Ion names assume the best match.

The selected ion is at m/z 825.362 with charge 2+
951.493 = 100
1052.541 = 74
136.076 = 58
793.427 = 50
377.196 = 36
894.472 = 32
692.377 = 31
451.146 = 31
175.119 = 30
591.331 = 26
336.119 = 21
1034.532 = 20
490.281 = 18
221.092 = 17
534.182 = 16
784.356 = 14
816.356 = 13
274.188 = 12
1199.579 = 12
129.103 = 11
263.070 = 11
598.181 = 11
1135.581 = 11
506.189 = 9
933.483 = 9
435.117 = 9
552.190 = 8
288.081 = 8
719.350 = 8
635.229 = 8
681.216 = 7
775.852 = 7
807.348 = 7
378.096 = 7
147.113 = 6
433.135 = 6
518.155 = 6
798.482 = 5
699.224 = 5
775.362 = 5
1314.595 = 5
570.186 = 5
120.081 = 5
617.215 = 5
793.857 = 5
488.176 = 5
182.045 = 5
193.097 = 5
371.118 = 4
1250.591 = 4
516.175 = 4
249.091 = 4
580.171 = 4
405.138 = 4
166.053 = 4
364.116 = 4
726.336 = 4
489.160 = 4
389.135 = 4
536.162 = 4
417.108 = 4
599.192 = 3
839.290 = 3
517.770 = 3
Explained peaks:
175.119,y1 +R
274.188,y2 +V
377.196,y3 +C
490.281,y4 +L
591.331,y5 +T
692.377,y6 +T
793.427,y7 +T
894.472,y8 +T
951.493,y9 +G
1052.541,y10 +T
1199.579,y11 +M(+15.99)
1314.595,y12 +D
221.092,b2 +YG
336.119,b3 +D
451.146,b4 +D
598.181,b5 +M(+15.99)
699.224,b6 +T
933.483,y9-H2O
1034.532,y10-H2O
517.770,y10-H2O 2+
1135.581,y11-CH4SO
433.135,b4-H2O
534.182,b5-CH4SO
580.171,b5-H2O
635.229,b6-CH4SO
681.216,b6-H2O
839.290,b8-H2O
193.097,a2
570.186,a5
816.356,prec-H2O 2+
249.091,M(+15.99)T internal
263.070,DM(+15.99) internal
288.081,GDD internal
364.116,DM(+15.99)T internal
378.096,DDM(+15.99) internal
435.117,GDDM(+15.99) internal
136.076,Imm-Y
Proposed sequence: YGDDM(+15.99)TGTTTTLCVR
Match probability: 99%
Bonds covered: 13 of 14
Protein: ferredoxin--NADP(+) reductase (Esi_0112_0005, D8LCX8)
Taxon: Ectocarpus siliculosus
Residues the ladder does not order: Y1-G2

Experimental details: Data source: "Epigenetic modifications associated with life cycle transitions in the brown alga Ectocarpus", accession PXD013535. Organism: Ectocarpus siliculosus. Conditions of this sample: strain: Ec32; material: histones from isolated nuclei; extract: acid-extracted histones, SDS-PAGE gel band, protease digest. Peptides were produced with trypsin as the protease. Mass spectrometer: Q Exactive HF-X. Fragmentation method: HCD.